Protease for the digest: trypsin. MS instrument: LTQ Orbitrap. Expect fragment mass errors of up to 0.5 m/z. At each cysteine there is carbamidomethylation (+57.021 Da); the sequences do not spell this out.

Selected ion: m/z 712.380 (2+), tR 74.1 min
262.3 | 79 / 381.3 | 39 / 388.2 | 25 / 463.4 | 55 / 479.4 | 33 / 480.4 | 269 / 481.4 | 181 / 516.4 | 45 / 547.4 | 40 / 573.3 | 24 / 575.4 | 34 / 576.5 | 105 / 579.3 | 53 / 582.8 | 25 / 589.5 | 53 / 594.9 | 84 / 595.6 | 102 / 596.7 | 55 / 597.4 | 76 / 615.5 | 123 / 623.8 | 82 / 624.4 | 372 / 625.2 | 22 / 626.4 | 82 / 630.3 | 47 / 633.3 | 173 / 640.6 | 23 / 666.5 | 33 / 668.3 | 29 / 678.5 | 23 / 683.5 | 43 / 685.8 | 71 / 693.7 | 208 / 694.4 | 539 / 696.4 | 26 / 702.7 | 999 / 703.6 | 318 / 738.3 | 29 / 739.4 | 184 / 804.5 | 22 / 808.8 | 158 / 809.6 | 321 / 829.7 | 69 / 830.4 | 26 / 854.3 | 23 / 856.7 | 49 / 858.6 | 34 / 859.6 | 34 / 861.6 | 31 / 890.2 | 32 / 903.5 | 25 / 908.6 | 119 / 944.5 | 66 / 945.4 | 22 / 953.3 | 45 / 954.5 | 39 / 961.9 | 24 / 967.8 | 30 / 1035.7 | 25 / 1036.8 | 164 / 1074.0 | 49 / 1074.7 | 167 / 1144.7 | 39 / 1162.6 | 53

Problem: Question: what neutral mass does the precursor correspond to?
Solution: 1422.745 Da = 2 × (m/z − 1.00728).

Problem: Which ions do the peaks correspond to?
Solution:
381.3 y3
388.2 b4
463.4 y4-17
480.4 y4
516.4 b5
595.6 y5
597.4 b6-18
615.5 b6
624.4 y11-18^2
633.3 y11^2
696.4 b7-18
809.6 y7
829.7 b8
908.6 y8
944.5 b9
945.4 b9 M+1
1036.8 y9

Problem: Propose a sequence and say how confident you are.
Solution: ASTQQVVDDVLSR(+6) (confidence 0.99)